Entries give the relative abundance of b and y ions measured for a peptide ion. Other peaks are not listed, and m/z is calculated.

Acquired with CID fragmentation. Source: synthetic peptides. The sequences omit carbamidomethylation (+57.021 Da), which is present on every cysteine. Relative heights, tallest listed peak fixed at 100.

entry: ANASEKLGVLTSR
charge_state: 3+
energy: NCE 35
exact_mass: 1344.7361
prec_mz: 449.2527
peak_mz,Relative,ion
186.087,14,b_2
238.645,10,y_4++
257.124,7,b_3
262.151,6,y_2
288.179,2,y_5++
316.690,2,y_6++
344.156,3,b_4
357.693,1,b_7++
363.199,28,y_3
373.232,2,y_7++
386.203,2,b_8++
435.738,11,b_9++
437.279,52,y_8++
473.199,2,b_5
476.283,23,y_4
492.280,17,b_10++
501.801,12,y_9++
542.803,4,b_11++
545.317,63,y_10++
575.351,3,y_5
580.835,100,y_11++
586.320,2,b_12++
632.373,3,y_6
637.857,5,y_12++
714.378,1,b_7
771.400,2,b_8
870.468,5,b_9
$$$$

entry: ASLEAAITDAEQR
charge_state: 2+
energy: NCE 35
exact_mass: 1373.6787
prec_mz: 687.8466
peak_mz,Relative,ion
272.160,1,b_3
303.178,8,y_2
401.203,6,b_4
432.220,15,y_3
472.240,8,b_5
487.749,1,y_9++
503.257,17,y_4
543.277,27,b_6
552.270,3,y_10++
608.812,8,y_11++
618.284,50,y_5
652.328,5,y_12++
656.361,58,b_7
719.332,100,y_6
757.409,20,b_8
832.416,49,y_7
872.436,10,b_9
903.453,35,y_8
943.473,10,b_10
974.490,22,y_9
1072.516,9,b_11
1103.533,5,y_10
1200.574,6,b_12
$$$$

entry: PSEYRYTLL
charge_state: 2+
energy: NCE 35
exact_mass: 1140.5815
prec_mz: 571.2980
peak_mz,Relative,ion
185.092,7,b_2
245.186,12,y_2
314.135,7,b_3
398.685,12,b_6++
449.209,40,b_7++
477.198,5,b_4
505.751,100,b_8++
509.297,2,y_4
522.772,5,y_8++
633.299,17,b_5
665.398,7,y_5
796.362,10,b_6
828.461,24,y_6
897.410,33,b_7
957.504,31,y_7
1010.494,21,b_8
1044.536,26,y_8
$$$$

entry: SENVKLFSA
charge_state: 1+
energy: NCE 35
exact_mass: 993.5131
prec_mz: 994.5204
peak_mz,Relative,ion
331.125,7,b_3
430.193,30,b_4
437.239,1,y_4
558.288,9,b_5
565.334,14,y_5
664.403,5,y_6
671.372,67,b_6
778.446,9,y_7
818.441,100,b_7
905.473,60,b_8
907.488,1,y_8
$$$$

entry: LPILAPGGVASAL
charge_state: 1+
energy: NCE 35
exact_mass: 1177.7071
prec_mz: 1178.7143
peak_mz,Relative,ion
508.349,4,b_5
605.402,2,b_6
662.424,2,b_7
671.372,100,y_8
719.445,4,b_8
742.409,24,y_9
818.513,19,b_9
855.493,8,y_10
889.551,16,b_10
968.578,1,y_11
976.583,11,b_11
1047.620,48,b_12
1065.630,5,y_12
$$$$

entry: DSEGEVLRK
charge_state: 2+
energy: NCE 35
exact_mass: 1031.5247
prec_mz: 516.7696
peak_mz,Relative,ion
203.066,2,b_2
258.187,1,y_4++
303.214,6,y_2
332.109,2,b_3
351.219,14,y_6++
389.130,1,b_4
416.298,24,y_3
443.717,3,b_8++
459.256,100,y_8++
617.241,3,b_6
644.409,8,y_5
701.430,41,y_6
730.325,2,b_7
830.473,6,y_7
886.427,9,b_8
$$$$

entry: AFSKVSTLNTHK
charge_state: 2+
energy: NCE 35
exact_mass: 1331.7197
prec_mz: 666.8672
peak_mz,Relative,ion
219.113,3,b_2
284.172,3,y_2
306.145,5,b_3
385.219,5,y_3
434.240,11,b_4
450.251,3,y_8++
474.761,2,b_9++
499.262,16,y_4
514.298,16,y_9++
533.308,50,b_5
557.814,55,y_10++
593.814,23,b_11++
612.346,16,y_5
620.340,12,b_6
631.349,16,y_11++
713.394,17,y_6
721.388,3,b_7
800.426,100,y_7
834.472,9,b_8
899.495,72,y_8
948.515,6,b_9
1027.589,6,y_9
1049.563,9,b_10
1114.621,11,y_10
1186.621,9,b_11
$$$$

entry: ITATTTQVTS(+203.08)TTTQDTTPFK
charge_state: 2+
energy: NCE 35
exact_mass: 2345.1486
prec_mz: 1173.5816
peak_mz,Relative,ion
387.224,2,b_4
391.234,64,y_3
488.271,35,b_5
492.282,50,y_4
570.283,12,y_10++
589.319,12,b_6
593.329,68,y_5
708.356,52,y_6
715.338,6,y_11++
717.378,29,b_7
815.396,44,y_13++
816.446,100,b_8
836.415,12,y_7
879.426,7,y_14++
917.494,19,b_9
929.949,20,y_15++
937.463,55,y_8
980.473,7,y_16++
1038.510,28,y_9
1066.516,10,y_18++
1117.040,15,y_19++
1139.558,49,y_10
1207.605,5,b_10
1429.669,24,y_11
1530.717,8,y_12
1629.785,8,y_13
1638.807,5,b_14
1753.834,37,b_15
1757.844,8,y_14
1858.892,3,y_15
1955.929,2,b_17
$$$$